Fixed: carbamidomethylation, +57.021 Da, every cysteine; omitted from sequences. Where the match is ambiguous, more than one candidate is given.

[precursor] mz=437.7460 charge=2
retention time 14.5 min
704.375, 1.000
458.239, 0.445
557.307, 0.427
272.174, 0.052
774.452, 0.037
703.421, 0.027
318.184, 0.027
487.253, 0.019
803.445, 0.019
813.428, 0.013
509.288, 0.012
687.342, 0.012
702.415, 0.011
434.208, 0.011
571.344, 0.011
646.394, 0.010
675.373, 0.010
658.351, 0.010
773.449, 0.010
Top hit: AVFVGEPR
Match confidence: high, 99%
PTMs: none; Formula: C40H63N11O11; Precursor mass error: +7.5 ppm; Intensity explained: 92%; Cleavages seen: 5 of 7; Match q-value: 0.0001; Residues the ladder does not order: G5-E6, P7-R8
Fragment ions:
y2+: 272.174
y4+: 458.239
y5+: 557.307
y6+: 704.375
y7+: 803.445
b3+: 318.184
y6-NH3+: 687.342

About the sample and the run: Origin (species): Phytophthora nicotianae. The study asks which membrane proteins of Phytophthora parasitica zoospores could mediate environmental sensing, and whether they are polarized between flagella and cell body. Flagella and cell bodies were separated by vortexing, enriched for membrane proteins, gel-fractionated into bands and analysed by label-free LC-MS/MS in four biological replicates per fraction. Sample conditions: material: zoospore flagella membrane fraction; time: zoospore stage; medium: V8 liquid medium, then 2% water agar for 7 days, zoospores released in water; extract: membrane-enriched (Mem-PER), SDS-PAGE gel band in-gel tryptic digest. The digestion used trypsin. The measurements were made on timsTOF Pro.